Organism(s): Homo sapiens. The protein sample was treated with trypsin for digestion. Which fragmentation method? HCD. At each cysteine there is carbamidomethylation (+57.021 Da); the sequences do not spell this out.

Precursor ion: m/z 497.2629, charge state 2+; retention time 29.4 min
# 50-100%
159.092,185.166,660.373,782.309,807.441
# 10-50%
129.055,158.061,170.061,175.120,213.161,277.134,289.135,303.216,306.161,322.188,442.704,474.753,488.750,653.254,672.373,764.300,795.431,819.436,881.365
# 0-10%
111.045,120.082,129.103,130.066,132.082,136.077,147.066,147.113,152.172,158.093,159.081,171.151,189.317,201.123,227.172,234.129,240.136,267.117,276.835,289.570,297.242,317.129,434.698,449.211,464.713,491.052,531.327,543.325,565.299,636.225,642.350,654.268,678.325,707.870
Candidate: WFEVEKR [0.99]
Mods: none
Chemical formula: C47H68N12O12
Calculated monoisotopic mass: 992.5080 Da
Precursor error: +3.3 ppm
Share of listed intensity explained: 33%
Bond coverage: 5 of 6
Protein: Dedicator of cytokinesis protein 4 (DOCK4, Q8N1I0)
Protein positions: 1455-1461
Organism: Homo sapiens
Fragment assignments: 660.373 (y5), 807.441 (y6), 159.092 (imm(W)), 175.120 (y1), 306.161 (a2), 488.750 (precursor-NH3++), 303.216 (y2), 120.082 (imm(F)), 531.327 (y4), 158.093 (y1-NH3)